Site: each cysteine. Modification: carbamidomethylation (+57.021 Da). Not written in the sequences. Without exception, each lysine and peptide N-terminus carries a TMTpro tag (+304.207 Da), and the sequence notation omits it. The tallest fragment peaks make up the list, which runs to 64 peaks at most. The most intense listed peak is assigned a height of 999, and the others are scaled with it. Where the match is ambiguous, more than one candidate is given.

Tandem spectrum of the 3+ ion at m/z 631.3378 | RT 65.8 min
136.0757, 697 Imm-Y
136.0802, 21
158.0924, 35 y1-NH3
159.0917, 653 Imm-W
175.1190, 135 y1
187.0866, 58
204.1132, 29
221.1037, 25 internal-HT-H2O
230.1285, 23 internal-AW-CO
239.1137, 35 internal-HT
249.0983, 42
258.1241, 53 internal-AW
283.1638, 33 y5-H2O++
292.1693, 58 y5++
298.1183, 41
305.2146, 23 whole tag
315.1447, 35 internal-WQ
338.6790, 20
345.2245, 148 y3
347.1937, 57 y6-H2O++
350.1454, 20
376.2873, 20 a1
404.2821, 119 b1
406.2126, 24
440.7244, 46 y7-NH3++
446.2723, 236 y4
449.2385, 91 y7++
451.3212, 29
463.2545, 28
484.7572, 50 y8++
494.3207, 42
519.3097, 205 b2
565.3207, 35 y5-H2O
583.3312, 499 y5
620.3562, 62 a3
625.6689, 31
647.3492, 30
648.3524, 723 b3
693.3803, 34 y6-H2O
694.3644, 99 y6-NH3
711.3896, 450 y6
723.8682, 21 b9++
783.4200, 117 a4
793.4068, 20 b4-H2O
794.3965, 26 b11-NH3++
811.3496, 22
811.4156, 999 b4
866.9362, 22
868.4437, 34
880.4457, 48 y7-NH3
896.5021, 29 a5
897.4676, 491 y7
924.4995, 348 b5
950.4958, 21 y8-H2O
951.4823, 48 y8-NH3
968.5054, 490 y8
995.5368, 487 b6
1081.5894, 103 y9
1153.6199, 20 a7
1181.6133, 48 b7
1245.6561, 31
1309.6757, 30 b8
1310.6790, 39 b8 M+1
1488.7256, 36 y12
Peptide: VDEYLAWQHTGLR (very high, 99%)
Theoretical neutral mass: 1890.9913 Da
Precursor error: +0.1 ppm
Explained intensity: 94%
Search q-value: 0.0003
Taxon: Mus musculus

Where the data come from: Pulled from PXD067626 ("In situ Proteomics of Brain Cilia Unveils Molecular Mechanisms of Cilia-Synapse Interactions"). The sample originates from Mus musculus. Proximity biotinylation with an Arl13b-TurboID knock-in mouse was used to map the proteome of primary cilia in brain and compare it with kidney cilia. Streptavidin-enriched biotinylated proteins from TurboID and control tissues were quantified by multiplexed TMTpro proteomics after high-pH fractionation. Sample details: extract: streptavidin-enriched biotinylated proteins; fraction: fraction 7. The enzyme used for digestion was trypsin. Peptide fragmentation: HCD.